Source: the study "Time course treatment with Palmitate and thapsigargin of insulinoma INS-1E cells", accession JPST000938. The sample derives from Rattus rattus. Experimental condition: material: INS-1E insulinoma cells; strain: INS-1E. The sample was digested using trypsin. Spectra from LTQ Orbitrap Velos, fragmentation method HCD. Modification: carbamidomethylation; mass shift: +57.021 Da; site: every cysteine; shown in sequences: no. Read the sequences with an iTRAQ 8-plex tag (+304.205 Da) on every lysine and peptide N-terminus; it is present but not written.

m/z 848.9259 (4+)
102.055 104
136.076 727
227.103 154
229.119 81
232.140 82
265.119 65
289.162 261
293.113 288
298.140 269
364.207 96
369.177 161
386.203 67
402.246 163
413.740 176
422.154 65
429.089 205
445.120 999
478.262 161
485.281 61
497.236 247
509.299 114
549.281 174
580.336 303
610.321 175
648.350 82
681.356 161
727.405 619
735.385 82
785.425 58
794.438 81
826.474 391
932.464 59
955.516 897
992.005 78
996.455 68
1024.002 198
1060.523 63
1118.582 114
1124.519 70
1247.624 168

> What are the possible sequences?
GFAFVEYEVPEAAQLALEQM[Oxidation]NSVM[Oxidation]LGGR [99%]

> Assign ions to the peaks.
- immonium E, 102.055
- immonium Y, 136.076
- internal PE, 227.103
- internal VE, 229.119
- y2, 232.140
- internal EY-CO, 265.119
- y3, 289.162
- internal EY, 293.113
- internal PEA, 298.140
- internal PEAA, 369.177
- y4, 402.246
- internal EYE, 422.154
- y5-CH4SO, 485.281
- internal PEAAQ, 497.236
- b2, 509.299
- y5, 549.281
- b3, 580.336
- internal PEAAQL, 610.321
- y6, 648.350
- b4, 727.405
- y7, 735.385
- y8-CH4SO, 785.425
- b5, 826.474
- y9-CH4SO, 932.464
- b6, 955.516
- y19-CH4SO++, 992.005
- y9, 996.455
- y19++, 1024.002
- y10-CH4SO, 1060.523
- b7, 1118.582
- y10, 1124.519
- b8, 1247.624